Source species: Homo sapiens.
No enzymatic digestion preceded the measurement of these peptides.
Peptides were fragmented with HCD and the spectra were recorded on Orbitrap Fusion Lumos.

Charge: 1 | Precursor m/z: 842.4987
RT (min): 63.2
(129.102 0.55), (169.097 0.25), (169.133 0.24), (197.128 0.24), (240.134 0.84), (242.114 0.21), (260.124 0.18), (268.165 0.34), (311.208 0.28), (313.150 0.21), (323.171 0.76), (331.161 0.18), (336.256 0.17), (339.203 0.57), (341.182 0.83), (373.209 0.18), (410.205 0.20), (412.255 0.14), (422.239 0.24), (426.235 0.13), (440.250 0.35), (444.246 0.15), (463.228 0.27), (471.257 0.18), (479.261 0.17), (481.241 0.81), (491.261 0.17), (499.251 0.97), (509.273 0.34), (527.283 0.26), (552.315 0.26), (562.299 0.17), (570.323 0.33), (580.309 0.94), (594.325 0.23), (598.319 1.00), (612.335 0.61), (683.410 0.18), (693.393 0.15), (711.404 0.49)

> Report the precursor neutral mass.
Take the m/z, subtract 1.00728, multiply what remains by 1, and you get 841.491 Da.

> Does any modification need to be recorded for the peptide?
None.

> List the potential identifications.
VPAATSAII
ID confidence: very strong
Not ruled out: nothing close

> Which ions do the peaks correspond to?
ion	m/z
a2	169.13
b2	197.13
int(PAA)	240.13
int(ATS-H2O)	242.11
int(ATS)	260.12
b3	268.17
a4	311.21
int(AATS)	331.16
b4	339.20
int(PAAT)	341.18
int(TSAI)	373.21
a5	412.26
b5-H2O	422.24
b5	440.25
int(PAATSA)	499.25
b6-H2O	509.27
b6	527.28
a7	570.32
b7-H2O	580.31
b7	598.32
a8	683.41
b8-H2O	693.39
b8	711.40

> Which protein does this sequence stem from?
Ubiquitin-fold modifier 1 (UFM1, P61960), residues 42 to 50.

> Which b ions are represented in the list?
b2, b3, b4, b5, b6, b7 and b8.